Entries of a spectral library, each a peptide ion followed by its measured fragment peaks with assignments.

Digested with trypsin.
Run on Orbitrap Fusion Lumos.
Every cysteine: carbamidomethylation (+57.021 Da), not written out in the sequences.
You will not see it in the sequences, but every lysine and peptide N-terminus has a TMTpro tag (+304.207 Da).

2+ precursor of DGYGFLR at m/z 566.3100
120.081	11	imm(F)
175.119	29	y1
226.812	4	?
226.829	7	?
230.169	3	?
233.165	2	?
233.179	2	?
261.159	2	?
271.176	9	y2-17
278.112	2	int GYG
288.177	9	?
288.202	3	y2
305.214	2	cleaved tag
318.180	1	int GFL
336.704	13	?
344.121	1	?
349.178	1	?
358.143	4	?
364.223	1	?
397.186	3	?
418.244	3	y3-17
419.258	7	?
420.241	12	b1
425.181	2	int GYGF
435.269	2	y3
451.319	3	?
461.180	1	?
475.265	3	y4-17
477.262	4	b2
492.292	4	y4
510.272	2	?
518.327	4	?
522.357	2	?
532.342	1	?
557.306	4	p-18^2
575.347	34	?
593.393	2	?
612.329	3	a3
638.330	1	y5-17
640.326	8	b3
655.283	1	?
655.354	2	y5
660.401	3	?
677.337	2	?
694.365	2	?
695.351	5	y6-17
697.347	29	b4
712.377	100	y6
745.449	1	?
775.378	1	?
778.347	1	?
796.368	1	?
803.441	6	?
809.385	1	?
810.376	3	?
816.420	14	a5
827.399	3	?
844.415	25	b5
884.428	2	?
899.436	4	?
902.448	7	?
953.449	15	?
958.467	8	?
959.468	13	?
970.474	76	?
974.483	36	?
976.492	65	?
1002.481	2	?
1003.488	2	?
1004.487	3	?
1005.494	6	?
1155.966	1	?
Posterior probability: 99%

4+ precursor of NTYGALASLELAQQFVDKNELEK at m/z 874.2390
136.075	3	imm(Y)
173.128	3	int SL-28
185.128	3	int AL
200.103	3	int AQ
201.123	6	int SL
226.815	7	?
226.830	4	?
230.170	5	?
233.179	3	?
240.097	2	?
243.134	9	int LE
254.149	12	?
257.124	4	int QQ
305.214	8	cleaved tag
311.134	2	?
313.186	3	int LAQ
328.160	4	int AQQ
330.165	11	int SLE
342.189	4	?
370.698	16	?
387.166	3	?
388.288	11	?
401.202	6	int ASLE
406.217	35	?
419.257	4	b1
451.320	27	y1
462.759	55	?
498.277	40	?
520.304	8	b2
522.357	5	?
532.788	38	?
541.793	20	?
580.363	24	y2
589.329	31	?
598.335	5	?
626.829	3	?
653.851	7	?
662.855	17	?
683.369	13	b3
684.920	24	y6^2
693.446	23	y3
719.398	4	?
733.921	3	y7-17^2
740.390	24	b4
742.434	24	y7^2
783.437	6	?
791.967	23	y8^2
810.424	5	?
811.426	100	b5
822.490	8	y4
856.991	4	y9-17^2
865.502	34	y9^2
882.971	5	?
921.019	13	y10-17^2
924.509	37	b6
929.531	17	y10^2
936.531	14	y5
985.048	17	y11-17^2
993.560	19	y11^2
995.547	34	b7
1020.564	5	y12-17^2
1029.078	24	y12^2
1064.568	30	b8-18
1082.578	21	b8
1085.622	11	y13^2
1132.619	3	?
1141.635	4	y14-17^2
1150.141	7	y14^2
1150.642	11	y14^2 13C
1177.650	6	b9-18
1195.661	4	b9
1206.690	2	y15^2
1207.186	3	y15^2 13C
1250.199	3	y16^2
1279.695	2	?
1286.224	2	?
1322.722	2	?
1323.705	3	?
1324.705	18	b10
1328.740	2	?
1364.721	2	?
1368.829	2	y6
1421.786	2	?
1422.792	2	?
1428.807	2	?
1437.788	7	b11
1483.862	3	y7
1508.825	4	b12
1509.832	4	b12 13C
1568.861	3	?
1569.860	4	?
1575.873	2	?
1807.959	2	?
1808.941	2	?
1814.969	2	?
1824.979	2	?
1825.961	2	?
1896.009	2	?
1897.017	3	?
2980.859	2	?
Posterior probability: 99%